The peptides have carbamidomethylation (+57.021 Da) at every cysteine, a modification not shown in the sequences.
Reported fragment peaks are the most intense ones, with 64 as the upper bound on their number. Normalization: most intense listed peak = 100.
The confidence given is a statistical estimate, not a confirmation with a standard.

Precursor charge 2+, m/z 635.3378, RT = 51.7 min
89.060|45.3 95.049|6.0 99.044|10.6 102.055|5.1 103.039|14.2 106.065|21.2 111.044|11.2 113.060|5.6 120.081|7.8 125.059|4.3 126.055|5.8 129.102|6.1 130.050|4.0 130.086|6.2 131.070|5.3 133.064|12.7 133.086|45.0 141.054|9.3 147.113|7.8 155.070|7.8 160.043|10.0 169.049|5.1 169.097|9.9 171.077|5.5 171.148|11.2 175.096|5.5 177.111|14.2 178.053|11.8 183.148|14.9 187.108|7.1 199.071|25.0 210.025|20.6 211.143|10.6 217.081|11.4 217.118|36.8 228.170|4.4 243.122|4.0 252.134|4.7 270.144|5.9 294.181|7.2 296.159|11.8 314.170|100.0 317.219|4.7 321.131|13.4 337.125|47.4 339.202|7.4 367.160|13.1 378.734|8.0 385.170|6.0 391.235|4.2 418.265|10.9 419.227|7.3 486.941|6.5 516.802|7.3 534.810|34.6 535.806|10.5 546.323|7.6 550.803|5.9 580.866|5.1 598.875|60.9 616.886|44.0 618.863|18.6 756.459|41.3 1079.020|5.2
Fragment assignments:
* 147.113 = y1 +K
* 317.219 = y3 +GI
* 418.265 = y4 +T
* 546.323 = y5 +Q
* 756.459 = y7 +PL
* 378.734 = y7^2
* 199.071 = b2 +(pyro)-QS
* 385.170 = b4 +VS
* 129.102 = y1-H2O
* 130.086 = y1-NH3
* 367.160 = b4-H2O
* 171.077 = a2
* 270.144 = a3
* 102.055 = imm. E
Proposed sequence: (pyro)-QSVSEPLQTGIK 90%
Modifications: cyclisation to pyroglutamate on the N-terminus
Chemical formula: C55H92N14O20
Theoretical neutral mass: 1268.6612 Da
Taxon: Mycolicibacterium smegmatis

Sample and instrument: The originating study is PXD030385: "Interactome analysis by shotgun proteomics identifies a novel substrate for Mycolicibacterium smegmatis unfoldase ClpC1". Sample species: Mycolicibacterium smegmatis MC2 155. The proteins underwent trypsin digestion. MS used: Q Exactive.